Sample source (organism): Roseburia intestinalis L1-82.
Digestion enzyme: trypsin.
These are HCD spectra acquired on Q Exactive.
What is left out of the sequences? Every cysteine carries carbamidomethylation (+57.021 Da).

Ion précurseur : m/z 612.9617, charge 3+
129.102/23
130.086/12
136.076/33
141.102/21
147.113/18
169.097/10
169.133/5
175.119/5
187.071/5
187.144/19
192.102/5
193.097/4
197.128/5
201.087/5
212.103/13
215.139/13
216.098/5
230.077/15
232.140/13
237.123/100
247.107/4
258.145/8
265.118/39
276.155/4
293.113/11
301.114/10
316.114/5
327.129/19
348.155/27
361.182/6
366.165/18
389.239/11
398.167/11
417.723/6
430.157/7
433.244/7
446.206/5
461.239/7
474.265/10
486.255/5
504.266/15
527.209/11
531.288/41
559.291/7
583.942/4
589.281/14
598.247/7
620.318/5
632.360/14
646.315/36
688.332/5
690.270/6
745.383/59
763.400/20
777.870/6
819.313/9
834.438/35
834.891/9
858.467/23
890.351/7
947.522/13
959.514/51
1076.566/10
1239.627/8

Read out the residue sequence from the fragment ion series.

The precursor ion (m/z 612.9617, charge 3+) has a neutral mass of 1835.863 Da.

Beginning at water plus a proton (19.018), read the y ions from the C-terminus:
y1 147.113: +128.095 = K
y2 276.155: +129.042 = E
y3 389.239: +113.084 = L/I
y4 504.266: +115.027 = D
y5 632.360: +128.094 = K
y6 763.400: +131.040 = M
y7 834.438: +71.038 = A
y8 947.522: +113.084 = L/I
y9 1076.566: +129.044 = E
y10 1239.627: +163.061 = Y
Subtracting the last y ion from MH+: 597.24 = residues left unassigned

Reading from the N-terminal end, the b series starts at a proton (1.007):
b2 169.097: +168.090 = a gap that could be A + P
b4 398.167: +229.070 = a gap that could be D + N
b6 598.247: +200.080 = a gap that could be A + E
b8 890.351: +292.104 = a gap that could be E + Y

Reading, N- to C-terminus: (168.090 Da)(229.070 Da)(200.080 Da)YELAMKDLEK (unresolved stretches are given as masses). Any L could be I.

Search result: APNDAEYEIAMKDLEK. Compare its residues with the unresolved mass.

168.090 = AP (calculated 168.090)
229.070 = ND (calculated 229.070)
200.080 = AE (calculated 200.080)
The peptide's calculated mass is 1835.861 Da.

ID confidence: almost certain, 99%
What each peak is: 147.11 -> y1 +K, 276.16 -> y2 +E, 389.24 -> y3 +L, 504.27 -> y4 +D, 632.36 -> y5 +K, 763.40 -> y6 +M, 834.44 -> y7 +A, 417.72 -> y7++, 947.52 -> y8 +I, 474.27 -> y8++, 1076.57 -> y9 +E, 1239.63 -> y10 +Y, 620.32 -> y10++, 777.87 -> y13++ +DAE, 834.89 -> y14++ +N, 589.28 -> y15+++ +P, 169.10 -> b2 +AP, 398.17 -> b4 +ND, 598.25 -> b6 +AE, 890.35 -> b8 +YE, 129.10 -> y1-H2O, 130.09 -> y1-NH3, 258.15 -> y2-H2O, 486.26 -> y4-H2O, 141.10 -> a2, 301.11 -> internal-NDA, 316.11 -> internal-DAE, 327.13 -> internal-PND, 430.16 -> internal-NDAE, 446.21 -> internal-AMKD, 527.21 -> internal-PNDAE, 690.27 -> internal-PNDAEY, 136.08 -> Y immonium
Probable co-eluting peptide: TYTIVDGIEGR (2+, m/z 612.32): 175.12 -> y1, 232.14 -> y2, 265.12 -> b2, 361.18 -> y3, 366.17 -> b3, 531.29 -> y5, 646.32 -> y6, 745.38 -> y7, 858.47 -> y8, 959.51 -> y9